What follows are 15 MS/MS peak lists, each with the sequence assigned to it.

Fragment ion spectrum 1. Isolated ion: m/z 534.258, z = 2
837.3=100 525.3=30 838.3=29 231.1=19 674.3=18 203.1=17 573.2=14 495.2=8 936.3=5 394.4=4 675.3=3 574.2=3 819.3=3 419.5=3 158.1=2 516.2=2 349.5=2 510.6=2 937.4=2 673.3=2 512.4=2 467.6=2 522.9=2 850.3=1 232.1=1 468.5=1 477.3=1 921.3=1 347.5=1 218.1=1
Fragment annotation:
mz,ion
218.1,y2
573.2,y5
674.3,y6
837.3,y7
419.5,y7(2+)
936.3,y8
231.1,b2
495.2,b4
850.3,b7
819.3,y7-H2O
203.1,a2
525.3,parent-H2O(2+)
675.3,y6 iso1
838.3,y7 iso1
937.4,y8 iso1
Best match: MVYTPEEAK - 0.99
Explained intensity: 90%
Bonds covered: 5 of 8
Protein's organism: Bemisia tabaci

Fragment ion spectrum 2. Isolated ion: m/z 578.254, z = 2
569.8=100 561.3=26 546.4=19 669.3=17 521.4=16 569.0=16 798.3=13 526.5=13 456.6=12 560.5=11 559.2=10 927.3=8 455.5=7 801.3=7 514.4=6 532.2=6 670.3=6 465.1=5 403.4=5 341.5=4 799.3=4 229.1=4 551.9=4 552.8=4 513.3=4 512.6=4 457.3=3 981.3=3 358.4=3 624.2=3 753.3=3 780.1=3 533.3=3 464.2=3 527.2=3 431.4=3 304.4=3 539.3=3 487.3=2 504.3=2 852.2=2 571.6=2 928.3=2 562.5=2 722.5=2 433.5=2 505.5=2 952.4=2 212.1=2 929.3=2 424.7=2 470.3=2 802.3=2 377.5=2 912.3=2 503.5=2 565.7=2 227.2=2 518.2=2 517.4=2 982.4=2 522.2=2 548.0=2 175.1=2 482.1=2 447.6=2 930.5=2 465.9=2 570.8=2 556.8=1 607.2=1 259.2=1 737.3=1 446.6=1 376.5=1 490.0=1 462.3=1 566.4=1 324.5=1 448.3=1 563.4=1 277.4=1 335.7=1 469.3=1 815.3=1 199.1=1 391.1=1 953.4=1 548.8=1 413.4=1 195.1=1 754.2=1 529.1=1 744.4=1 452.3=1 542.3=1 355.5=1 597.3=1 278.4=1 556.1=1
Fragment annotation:
mz,ion
532.2,y4
669.3,y5
798.3,y6
927.3,y7
464.2,y7(2+)
521.4,y8(2+)
229.1,b2
624.2,b5
753.3,b6
852.2,b7
981.3,b8
212.1,b2-NH3
569.0,parent-H2O(2+)
670.3,y5 iso1
754.2,b6 iso1
799.3,y6 iso1
928.3,y7 iso1
982.4,b8 iso1
Best match: NNEEHEVER - 0.99
Explained intensity: 24%
Bonds covered: 8 of 8
Protein's organism: Bemisia tabaci

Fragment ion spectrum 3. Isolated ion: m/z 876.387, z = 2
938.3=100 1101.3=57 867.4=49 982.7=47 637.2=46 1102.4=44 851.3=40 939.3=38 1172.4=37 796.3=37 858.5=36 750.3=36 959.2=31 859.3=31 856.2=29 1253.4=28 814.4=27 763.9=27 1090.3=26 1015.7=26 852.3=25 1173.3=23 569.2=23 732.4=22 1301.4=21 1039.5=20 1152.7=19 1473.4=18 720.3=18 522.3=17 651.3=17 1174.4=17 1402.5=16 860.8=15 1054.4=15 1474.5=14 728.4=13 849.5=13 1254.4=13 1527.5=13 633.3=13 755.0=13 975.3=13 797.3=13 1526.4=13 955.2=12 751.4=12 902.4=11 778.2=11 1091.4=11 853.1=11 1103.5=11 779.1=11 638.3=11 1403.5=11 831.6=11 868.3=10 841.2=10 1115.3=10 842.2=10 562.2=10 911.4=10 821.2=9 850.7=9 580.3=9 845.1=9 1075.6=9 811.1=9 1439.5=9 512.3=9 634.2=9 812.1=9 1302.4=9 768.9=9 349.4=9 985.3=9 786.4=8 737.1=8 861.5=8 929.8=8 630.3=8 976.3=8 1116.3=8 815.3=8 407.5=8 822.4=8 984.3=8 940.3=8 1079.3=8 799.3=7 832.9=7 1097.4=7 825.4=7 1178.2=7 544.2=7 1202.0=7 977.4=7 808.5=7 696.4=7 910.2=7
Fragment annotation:
mz,ion
522.3,y4
637.2,y5
750.3,y6
851.3,y7
938.3,y8
1101.3,y9
1172.4,y10
1301.4,y11
1402.5,y12
1473.4,y13
580.3,b5
814.4,b7
1115.3,b10
562.2,b5-H2O
633.3,b6-H2O
796.3,b7-H2O
984.3,b9-H2O
1097.4,b10-H2O
651.3,b6 or y11(2+)
867.4,parent-H2O(2+)
638.3,y5 iso1
751.4,y6 iso1
797.3,b7-H2O iso1
815.3,b7 iso1
852.3,y7 iso1
939.3,y8 iso1
1102.4,y9 iso1
1116.3,b10 iso1
1173.3,y10 iso1
1302.4,y11 iso1
1403.5,y12 iso1
1474.5,y13 iso1
Best match: FMATEAYSTLDDTMR - 0.99
Explained intensity: 47%
Bonds covered: 10 of 14
Protein's organism: Bemisia tabaci

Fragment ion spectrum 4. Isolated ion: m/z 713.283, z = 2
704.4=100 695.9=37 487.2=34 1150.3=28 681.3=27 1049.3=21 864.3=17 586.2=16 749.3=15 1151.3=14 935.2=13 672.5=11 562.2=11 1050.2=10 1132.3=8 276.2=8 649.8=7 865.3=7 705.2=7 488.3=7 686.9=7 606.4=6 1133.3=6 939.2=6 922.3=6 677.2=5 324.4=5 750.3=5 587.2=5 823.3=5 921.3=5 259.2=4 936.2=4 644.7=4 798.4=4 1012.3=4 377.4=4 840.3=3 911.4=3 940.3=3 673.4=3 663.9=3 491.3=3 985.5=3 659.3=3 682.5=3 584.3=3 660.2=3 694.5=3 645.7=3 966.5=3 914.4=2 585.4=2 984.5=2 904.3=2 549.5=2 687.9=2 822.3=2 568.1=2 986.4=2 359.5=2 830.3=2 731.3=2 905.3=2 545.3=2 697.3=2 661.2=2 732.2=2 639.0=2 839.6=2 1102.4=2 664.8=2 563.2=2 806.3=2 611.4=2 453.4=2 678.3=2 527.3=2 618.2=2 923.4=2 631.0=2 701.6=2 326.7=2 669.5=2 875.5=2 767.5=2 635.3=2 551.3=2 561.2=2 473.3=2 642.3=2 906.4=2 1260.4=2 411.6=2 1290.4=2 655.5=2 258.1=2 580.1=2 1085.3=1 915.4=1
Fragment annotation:
mz,ion
487.2,y3
586.2,y4
749.3,y5
864.3,y6
935.2,y7
1049.3,y8
1150.3,y9
276.2,b2
491.3,b4
562.2,b5
677.2,b6
840.3,b7
939.2,b8
568.1,y4-H2O
1132.3,y9-H2O
545.3,b5-NH3
659.3,b6-H2O
822.3,b7-H2O
823.3,b7-NH3
921.3,b8-H2O
922.3,b8-NH3
704.4,parent-H2O(2+)
488.3,y3 iso1
563.2,b5 iso1
587.2,y4 iso1
678.3,b6 iso1
750.3,y5 iso1
865.3,y6 iso1
923.4,b8-NH3 iso1
936.2,y7 iso1
940.3,b8 iso1
1050.2,y8 iso1
1151.3,y9 iso1
Best match: M(+15.99)QTNADYVYC(+45.99)R - 0.99
Explained intensity: 61%
Bonds covered: 7 of 10
Protein's organism: Bemisia tabaci

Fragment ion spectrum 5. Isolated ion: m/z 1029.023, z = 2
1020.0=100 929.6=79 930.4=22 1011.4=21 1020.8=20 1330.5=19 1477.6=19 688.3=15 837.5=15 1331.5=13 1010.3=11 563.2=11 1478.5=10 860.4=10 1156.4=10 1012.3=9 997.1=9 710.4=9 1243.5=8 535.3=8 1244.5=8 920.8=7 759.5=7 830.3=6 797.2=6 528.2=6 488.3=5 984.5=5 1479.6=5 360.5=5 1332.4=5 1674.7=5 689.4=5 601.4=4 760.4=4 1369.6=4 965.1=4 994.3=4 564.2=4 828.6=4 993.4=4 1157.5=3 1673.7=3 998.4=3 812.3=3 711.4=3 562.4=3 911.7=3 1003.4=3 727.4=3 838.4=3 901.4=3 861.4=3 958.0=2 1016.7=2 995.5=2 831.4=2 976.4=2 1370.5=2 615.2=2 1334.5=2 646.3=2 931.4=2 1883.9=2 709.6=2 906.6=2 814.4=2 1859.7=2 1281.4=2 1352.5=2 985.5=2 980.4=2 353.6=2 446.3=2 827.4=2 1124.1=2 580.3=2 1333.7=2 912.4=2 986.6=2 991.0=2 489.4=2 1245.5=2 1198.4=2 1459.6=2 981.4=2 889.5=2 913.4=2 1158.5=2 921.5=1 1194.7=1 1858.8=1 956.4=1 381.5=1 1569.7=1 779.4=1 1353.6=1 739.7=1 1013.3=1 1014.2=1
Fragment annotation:
mz,ion
488.3,y5
601.4,y6
688.3,y7
759.5,y8
860.4,y9
1156.4,y12
1243.5,y13
1330.5,y14
1477.6,y15
1673.7,y17
837.5,y17(2+)
929.6,y19(2+)
965.1,y20(2+)
727.4,b7
901.4,b9
1369.6,b14
1010.3,y11-H2O
563.2,b6-NH3
710.4,b7-NH3
797.2,b8-NH3
1011.4,b10-H2O or y11-NH3
1020.0,parent-H2O(2+)
489.4,y5 iso1
564.2,b6-NH3 iso1
689.4,y7 iso1
711.4,b7-NH3 iso1
760.4,y8 iso1
861.4,y9 iso1
1157.5,y12 iso1
1244.5,y13 iso1
1331.5,y14 iso1
1370.5,b14 iso1
1478.5,y15 iso1
Best match: QAPSPVFSSQPATASIQGGAR - 0.99
Explained intensity: 66%
Bonds covered: 12 of 20
Protein's organism: Bemisia tabaci

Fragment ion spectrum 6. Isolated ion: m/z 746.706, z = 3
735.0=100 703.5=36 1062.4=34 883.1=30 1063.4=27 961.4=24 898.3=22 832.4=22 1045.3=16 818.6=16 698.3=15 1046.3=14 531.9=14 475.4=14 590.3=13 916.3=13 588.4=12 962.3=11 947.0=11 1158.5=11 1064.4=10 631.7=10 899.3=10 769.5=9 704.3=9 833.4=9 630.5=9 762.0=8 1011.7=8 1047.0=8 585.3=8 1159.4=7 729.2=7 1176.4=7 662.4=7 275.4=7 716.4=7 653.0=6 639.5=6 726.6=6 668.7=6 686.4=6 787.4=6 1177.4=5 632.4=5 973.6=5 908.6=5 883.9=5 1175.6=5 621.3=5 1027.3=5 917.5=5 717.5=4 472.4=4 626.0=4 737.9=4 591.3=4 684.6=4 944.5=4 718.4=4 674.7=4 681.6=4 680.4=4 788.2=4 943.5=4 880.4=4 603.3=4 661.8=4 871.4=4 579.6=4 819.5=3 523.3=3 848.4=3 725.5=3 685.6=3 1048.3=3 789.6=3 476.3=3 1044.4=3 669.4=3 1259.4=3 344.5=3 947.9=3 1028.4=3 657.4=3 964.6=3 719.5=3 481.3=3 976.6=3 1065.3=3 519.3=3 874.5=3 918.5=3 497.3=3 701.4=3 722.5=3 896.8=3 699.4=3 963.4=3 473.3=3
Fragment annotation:
mz,ion
475.4,y4
590.3,y5
832.4,y7
961.4,y8
1062.4,y9
531.9,y9(2+)
1175.6,y10
588.4,y10(2+)
661.8,y11(2+)
762.0,y13(2+)
818.6,y14(2+)
883.1,y15(2+)
947.0,y16(2+)
631.7,y16(3+)
716.4,b6
787.4,b7
916.3,b8
1176.4,b10
898.3,b8-H2O
630.5,b11-H2O(2+)
698.3,b6-H2O or b18(3+)
703.5,y6 or b12(2+)
1045.3,b9-H2O or y9-NH3
1158.5,b10-H2O or y10-NH3
476.3,y4 iso1
591.3,y5 iso1
833.4,y7 iso1
962.3,y8 iso1
1177.4,b10 iso1
Best match: ESEKELAEFLTEEIDAEKK - 0.99
Explained intensity: 47%
Bonds covered: 12 of 18
Protein's organism: Bemisia tabaci

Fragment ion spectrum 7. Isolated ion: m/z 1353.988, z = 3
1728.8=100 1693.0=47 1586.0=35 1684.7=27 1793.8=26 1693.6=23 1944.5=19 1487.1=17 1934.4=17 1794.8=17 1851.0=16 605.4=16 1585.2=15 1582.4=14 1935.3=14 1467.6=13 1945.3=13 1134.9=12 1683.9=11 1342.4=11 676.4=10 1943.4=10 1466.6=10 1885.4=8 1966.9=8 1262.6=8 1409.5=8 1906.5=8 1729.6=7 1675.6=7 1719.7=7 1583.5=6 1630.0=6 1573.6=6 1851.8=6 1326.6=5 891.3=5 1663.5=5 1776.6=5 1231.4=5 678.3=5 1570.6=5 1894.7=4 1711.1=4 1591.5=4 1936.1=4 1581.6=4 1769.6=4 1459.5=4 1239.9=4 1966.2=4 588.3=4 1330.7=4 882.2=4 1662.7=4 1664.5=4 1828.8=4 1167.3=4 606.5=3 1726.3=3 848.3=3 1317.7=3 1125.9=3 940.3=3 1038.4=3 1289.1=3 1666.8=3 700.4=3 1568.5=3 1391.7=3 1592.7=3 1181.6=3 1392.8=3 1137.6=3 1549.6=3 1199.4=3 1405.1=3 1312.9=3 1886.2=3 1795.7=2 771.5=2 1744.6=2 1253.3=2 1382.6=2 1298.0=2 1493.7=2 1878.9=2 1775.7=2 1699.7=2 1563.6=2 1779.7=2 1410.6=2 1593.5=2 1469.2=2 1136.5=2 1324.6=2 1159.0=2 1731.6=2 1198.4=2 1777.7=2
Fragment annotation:
mz,ion
605.4,y5
676.4,y6
1136.5,y10
1409.5,y13
1466.6,y14
1878.9,y18
1793.8,b18
1851.0,b19
1585.2,b32(2+)
1693.0,b34(2+)
1943.4,b39(2+)
1391.7,y13-H2O
1683.9,b34-H2O(2+)
1934.4,b39-H2O(2+)
606.5,y5 iso1
1392.8,y13-H2O iso1
1410.6,y13 iso1
1794.8,b18 iso1
Best match: LC(+45.99)GSGFQSIVSGAQSILVGDSEVVLTGGTDNMSQAPFSVR - 0.90
Explained intensity: 28%
Bonds covered: 10 of 39
Protein's organism: Bemisia tabaci

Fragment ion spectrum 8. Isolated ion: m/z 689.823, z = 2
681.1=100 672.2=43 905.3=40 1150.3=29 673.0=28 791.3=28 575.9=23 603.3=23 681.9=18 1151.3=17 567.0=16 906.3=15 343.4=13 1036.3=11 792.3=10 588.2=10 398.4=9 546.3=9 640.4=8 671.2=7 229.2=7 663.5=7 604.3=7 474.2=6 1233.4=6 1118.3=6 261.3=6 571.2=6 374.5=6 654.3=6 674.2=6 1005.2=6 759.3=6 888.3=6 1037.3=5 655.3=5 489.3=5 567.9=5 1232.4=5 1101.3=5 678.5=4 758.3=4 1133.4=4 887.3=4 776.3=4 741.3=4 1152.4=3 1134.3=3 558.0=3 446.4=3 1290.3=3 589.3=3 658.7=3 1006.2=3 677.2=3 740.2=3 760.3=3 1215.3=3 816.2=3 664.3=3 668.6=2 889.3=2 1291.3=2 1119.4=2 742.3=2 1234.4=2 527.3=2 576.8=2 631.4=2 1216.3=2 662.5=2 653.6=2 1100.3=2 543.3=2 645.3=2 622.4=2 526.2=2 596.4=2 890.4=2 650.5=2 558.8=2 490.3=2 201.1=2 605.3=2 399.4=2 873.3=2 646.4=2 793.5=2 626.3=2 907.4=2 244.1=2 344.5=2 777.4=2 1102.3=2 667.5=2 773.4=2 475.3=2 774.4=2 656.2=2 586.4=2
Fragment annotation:
mz,ion
261.3,y2
489.3,y4
546.3,y5
603.3,y6
791.3,y8
905.3,y9
1036.3,y10
1150.3,y11
575.9,y11(2+)
229.2,b2
343.4,b3
474.2,b4
588.2,b5
776.3,b7
1118.3,b11
1232.4,b12
887.3,y9-H2O
888.3,y9-NH3
567.0,y11-H2O(2+)
571.2,b5-NH3
672.2,b6-NH3
758.3,b7-H2O
759.3,b7-NH3
681.1,parent-H2O(2+)
475.3,b4 iso1
490.3,y4 iso1
589.3,b5 iso1
604.3,y6 iso1
760.3,b7-NH3 iso1
777.4,b7 iso1
792.3,y8 iso1
889.3,y9-NH3 iso1
906.3,y9 iso1
1037.3,y10 iso1
1119.4,b11 iso1
1151.3,y11 iso1
Best match: VENMNTSGGDLNK - 0.90
Explained intensity: 67%
Bonds covered: 9 of 12
Protein's organism: Bemisia tabaci

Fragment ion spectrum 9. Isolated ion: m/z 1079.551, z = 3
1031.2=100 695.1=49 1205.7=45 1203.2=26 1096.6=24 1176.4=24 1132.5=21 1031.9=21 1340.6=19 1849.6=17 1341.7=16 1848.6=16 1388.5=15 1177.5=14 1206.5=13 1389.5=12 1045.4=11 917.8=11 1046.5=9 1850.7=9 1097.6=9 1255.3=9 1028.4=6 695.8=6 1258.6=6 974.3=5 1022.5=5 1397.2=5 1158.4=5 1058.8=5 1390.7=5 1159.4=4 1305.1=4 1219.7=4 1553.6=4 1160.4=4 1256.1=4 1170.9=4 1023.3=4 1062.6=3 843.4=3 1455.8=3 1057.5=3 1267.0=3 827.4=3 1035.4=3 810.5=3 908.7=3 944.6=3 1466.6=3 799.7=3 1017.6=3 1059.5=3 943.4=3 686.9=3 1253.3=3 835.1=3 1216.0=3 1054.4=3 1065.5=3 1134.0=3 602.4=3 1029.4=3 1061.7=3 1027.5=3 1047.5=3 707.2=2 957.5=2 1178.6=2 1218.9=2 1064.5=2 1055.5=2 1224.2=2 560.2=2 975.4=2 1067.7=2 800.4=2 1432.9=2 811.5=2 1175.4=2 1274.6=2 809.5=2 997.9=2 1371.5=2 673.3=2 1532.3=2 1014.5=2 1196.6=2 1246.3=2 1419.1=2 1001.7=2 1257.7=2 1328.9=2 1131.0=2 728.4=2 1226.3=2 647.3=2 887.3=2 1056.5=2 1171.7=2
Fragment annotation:
mz,ion
943.4,y8
1388.5,y12
695.1,y12(2+)
843.4,y15(2+)
1031.2,y18(2+)
1096.6,y19(2+)
1132.5,y20(2+)
1205.7,y21(2+)
1255.3,y22(2+)
827.4,b7
974.3,b8
1045.4,b9
1176.4,b10
1848.6,b16
1054.4,y9-NH3
1027.5,b9-H2O
1028.4,b9-NH3
975.4,b8 iso1
1029.4,b9-NH3 iso1
1046.5,b9 iso1
1055.5,y9-NH3 iso1
1177.5,b10 iso1
1389.5,y12 iso1
1849.6,b16 iso1
Best match: WVNTQVVFAMPYDSPIPGYQNNIVNTLR - 0.90
Explained intensity: 55%
Bonds covered: 8 of 27
Protein's organism: Bemisia tabaci

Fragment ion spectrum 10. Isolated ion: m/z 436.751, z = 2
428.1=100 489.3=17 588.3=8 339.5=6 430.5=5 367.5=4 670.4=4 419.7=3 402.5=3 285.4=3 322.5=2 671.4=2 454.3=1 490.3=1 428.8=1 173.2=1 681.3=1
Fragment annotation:
mz,ion
402.5,y3
489.3,y4
588.3,y5
285.4,b3
367.5,b4-NH3
428.1,parent-H2O(2+)
490.3,y4 iso1
Best match: QGVVSNLR - 0.90
Explained intensity: 84%
Bonds covered: 3 of 7

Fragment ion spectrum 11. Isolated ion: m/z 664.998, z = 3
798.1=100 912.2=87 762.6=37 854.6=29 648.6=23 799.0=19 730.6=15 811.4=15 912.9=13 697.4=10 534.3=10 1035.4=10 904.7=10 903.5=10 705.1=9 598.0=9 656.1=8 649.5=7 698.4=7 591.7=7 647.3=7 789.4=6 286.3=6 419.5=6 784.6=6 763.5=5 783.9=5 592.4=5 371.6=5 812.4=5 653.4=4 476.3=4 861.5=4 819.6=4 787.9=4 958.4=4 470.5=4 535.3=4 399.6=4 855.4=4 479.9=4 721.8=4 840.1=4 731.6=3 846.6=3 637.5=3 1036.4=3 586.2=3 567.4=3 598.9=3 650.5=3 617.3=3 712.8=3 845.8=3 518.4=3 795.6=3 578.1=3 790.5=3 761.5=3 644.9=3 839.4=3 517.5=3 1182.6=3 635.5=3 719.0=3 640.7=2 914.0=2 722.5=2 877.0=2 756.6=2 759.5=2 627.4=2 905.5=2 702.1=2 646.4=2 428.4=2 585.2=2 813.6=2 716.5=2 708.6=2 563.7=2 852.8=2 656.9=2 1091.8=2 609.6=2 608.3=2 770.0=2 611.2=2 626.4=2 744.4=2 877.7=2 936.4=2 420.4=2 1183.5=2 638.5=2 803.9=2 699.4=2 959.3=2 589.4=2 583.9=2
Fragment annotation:
mz,ion
534.3,y4
697.4,y5
811.4,y6
958.4,y7
598.0,y9(2+)
648.6,y10(2+)
705.1,y11(2+)
762.6,y12(2+)
798.1,y13(2+)
854.6,y14(2+)
912.2,y15(2+)
286.3,b3
585.2,b6
1035.4,b10
1182.6,b11
730.6,b13(2+)
535.3,y4 iso1
812.4,y6 iso1
959.3,y7 iso1
1036.4,b10 iso1
1183.5,b11 iso1
Best match: GLDIADITHVFNYDFPR - 0.99
Explained intensity: 57%
Bonds covered: 11 of 16

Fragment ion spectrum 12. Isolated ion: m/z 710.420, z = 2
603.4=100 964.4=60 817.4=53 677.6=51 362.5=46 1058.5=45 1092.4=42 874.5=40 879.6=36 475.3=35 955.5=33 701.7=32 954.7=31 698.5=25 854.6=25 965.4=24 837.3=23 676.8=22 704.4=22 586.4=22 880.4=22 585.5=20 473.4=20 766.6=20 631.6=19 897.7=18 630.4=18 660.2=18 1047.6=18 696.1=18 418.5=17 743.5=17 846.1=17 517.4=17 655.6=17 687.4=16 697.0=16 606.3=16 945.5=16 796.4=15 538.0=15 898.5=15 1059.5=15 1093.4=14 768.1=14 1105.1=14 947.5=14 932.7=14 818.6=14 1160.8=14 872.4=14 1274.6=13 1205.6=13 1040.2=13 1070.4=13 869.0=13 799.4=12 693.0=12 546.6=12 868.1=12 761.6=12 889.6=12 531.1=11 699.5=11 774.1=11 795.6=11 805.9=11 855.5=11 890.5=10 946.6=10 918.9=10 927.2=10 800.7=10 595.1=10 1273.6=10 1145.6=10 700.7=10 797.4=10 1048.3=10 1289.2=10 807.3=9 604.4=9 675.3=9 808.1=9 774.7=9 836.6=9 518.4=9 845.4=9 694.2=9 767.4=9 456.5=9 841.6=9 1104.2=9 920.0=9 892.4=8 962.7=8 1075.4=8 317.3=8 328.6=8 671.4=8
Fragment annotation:
mz,ion
362.5,y3
475.3,y4
704.4,y6
817.4,y7
964.4,y8
1092.4,y9
1205.6,y10
456.5,b4
945.5,b8
1058.5,b9
1145.6,b10
1273.6,b11
698.5,b6-H2O
586.4,b5-NH3 or y5-NH3
603.4,y5 or b5
799.4,b7-H2O or y7-H2O
701.7,parent-H2O(2+)
699.5,b6-H2O iso1
818.6,y7 iso1
946.6,b8 iso1
965.4,y8 iso1
1059.5,b9 iso1
1093.4,y9 iso1
Best match: TLIQFITQLSQK - 0.90
Explained intensity: 36%
Bonds covered: 9 of 11
Protein's organism: Bemisia tabaci

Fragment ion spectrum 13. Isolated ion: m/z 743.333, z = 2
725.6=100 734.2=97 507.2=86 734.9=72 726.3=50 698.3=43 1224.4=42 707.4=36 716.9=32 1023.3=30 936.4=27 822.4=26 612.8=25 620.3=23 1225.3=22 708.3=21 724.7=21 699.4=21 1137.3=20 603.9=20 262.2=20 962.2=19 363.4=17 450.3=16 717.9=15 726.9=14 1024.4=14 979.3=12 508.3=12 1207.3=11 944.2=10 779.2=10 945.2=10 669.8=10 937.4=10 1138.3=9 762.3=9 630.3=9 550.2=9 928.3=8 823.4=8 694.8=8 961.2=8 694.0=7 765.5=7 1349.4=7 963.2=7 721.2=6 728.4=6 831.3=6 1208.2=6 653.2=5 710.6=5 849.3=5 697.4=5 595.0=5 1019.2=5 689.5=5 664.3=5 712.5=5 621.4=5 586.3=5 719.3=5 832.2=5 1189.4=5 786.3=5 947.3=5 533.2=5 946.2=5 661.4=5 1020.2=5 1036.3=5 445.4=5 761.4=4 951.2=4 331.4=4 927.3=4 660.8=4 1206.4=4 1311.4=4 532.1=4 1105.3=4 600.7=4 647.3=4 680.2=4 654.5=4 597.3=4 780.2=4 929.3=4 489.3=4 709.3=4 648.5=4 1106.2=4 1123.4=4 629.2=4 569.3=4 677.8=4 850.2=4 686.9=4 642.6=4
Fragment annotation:
mz,ion
363.4,y3
450.3,y4
507.2,y5
620.3,y6
707.4,y7
822.4,y8
936.4,y9
1023.3,y10
1137.3,y11
612.8,y12(2+)
669.8,y13(2+)
550.2,b5
664.3,b6
779.2,b7
979.3,b9
1036.3,b10
1123.4,b11
1311.4,b13
603.9,y12-H2O(2+)
532.1,b5-H2O
533.2,b5-NH3
647.3,b6-NH3
761.4,b7-H2O
762.3,b7-NH3
849.3,b8-NH3
262.2,y2 or b2
1224.4,y12 or b12
734.2,parent-H2O(2+)
508.3,y5 iso1
621.4,y6 iso1
708.3,y7 iso1
780.2,b7 iso1
823.4,y8 iso1
850.2,b8-NH3 iso1
937.4,y9 iso1
1024.4,y10 iso1
1138.3,y11 iso1
Best match: FNSNSNDSLGSTSR - 0.99
Explained intensity: 49%
Bonds covered: 12 of 13
Protein's organism: Bemisia tabaci

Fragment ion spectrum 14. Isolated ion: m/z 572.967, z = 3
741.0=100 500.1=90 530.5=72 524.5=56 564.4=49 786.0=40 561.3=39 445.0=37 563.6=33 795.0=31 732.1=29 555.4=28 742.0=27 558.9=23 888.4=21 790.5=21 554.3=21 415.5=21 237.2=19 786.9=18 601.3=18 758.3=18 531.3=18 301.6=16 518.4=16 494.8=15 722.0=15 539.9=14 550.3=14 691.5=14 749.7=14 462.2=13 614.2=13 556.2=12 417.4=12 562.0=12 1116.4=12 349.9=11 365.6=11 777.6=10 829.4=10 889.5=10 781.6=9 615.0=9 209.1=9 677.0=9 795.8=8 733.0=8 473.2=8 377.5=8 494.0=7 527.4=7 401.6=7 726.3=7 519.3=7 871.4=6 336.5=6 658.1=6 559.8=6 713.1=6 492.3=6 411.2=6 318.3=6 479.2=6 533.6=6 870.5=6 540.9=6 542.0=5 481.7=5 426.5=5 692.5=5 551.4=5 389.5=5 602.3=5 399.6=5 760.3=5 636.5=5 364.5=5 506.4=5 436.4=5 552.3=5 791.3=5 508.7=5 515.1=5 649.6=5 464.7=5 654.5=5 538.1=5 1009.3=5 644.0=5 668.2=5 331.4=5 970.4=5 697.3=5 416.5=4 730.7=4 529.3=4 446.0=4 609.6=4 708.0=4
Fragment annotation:
mz,ion
654.5,y5
888.4,y7
445.0,y7(2+)
1116.4,y9
558.9,y9(2+)
691.5,y11(2+)
741.0,y12(2+)
790.5,y13(2+)
473.2,b4
601.3,b5
349.9,b6(2+)
829.4,b7
415.5,b7(2+)
722.0,b12(2+)
786.0,b13(2+)
524.5,b13(3+)
209.1,a2
237.2,b2 or b4(2+)
602.3,b5 iso1
889.5,y7 iso1
Best match: HVVHQPMPHNHQKK - 0.99
Explained intensity: 32%
Bonds covered: 10 of 13
Protein's organism: Bemisia tabaci

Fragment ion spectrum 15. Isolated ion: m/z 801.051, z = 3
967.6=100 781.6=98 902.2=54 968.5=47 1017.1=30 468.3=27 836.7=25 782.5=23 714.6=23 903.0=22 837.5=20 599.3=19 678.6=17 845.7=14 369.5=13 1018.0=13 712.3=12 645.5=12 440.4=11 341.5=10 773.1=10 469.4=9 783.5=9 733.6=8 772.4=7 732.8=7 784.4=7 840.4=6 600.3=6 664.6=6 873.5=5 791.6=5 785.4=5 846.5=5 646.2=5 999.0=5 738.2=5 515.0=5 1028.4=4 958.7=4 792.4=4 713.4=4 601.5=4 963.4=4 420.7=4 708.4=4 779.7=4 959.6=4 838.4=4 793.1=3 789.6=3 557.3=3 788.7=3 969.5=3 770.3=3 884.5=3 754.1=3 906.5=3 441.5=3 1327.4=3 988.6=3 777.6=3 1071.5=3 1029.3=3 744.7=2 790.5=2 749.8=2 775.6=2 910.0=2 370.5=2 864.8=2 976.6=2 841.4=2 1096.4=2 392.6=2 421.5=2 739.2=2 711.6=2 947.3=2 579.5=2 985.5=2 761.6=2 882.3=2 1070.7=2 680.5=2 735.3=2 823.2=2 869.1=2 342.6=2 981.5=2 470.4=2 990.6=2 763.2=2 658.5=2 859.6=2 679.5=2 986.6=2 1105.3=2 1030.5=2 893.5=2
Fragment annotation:
mz,ion
783.5,y7
664.6,y13(2+)
845.7,y16(2+)
902.2,y17(2+)
967.6,y18(2+)
645.5,y18(3+)
1017.1,y19(2+)
468.3,b5
599.3,b6
712.3,b7
678.6,b13-H2O(2+) or y19(3+)
781.6,y15(2+) or b15(2+)
469.4,b5 iso1
600.3,b6 iso1
713.4,b7 iso1
Best match: (-17.03)-QSGLVMLQPHGLEGMGPEHSSAR - 0.99
Explained intensity: 48%
Bonds covered: 6 of 22
Protein's organism: Bemisia tabaci

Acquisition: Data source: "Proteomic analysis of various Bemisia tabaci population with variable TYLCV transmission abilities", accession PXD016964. Species sampled: Bemisia tabaci. Sample conditions: material: whole adult insects; medium: cotton seedlings. The peptides come from proteins digested with trypsin. Instrument of acquisition: LTQ Orbitrap Velos. The fragment scans are low resolution (about ±0.5 m/z).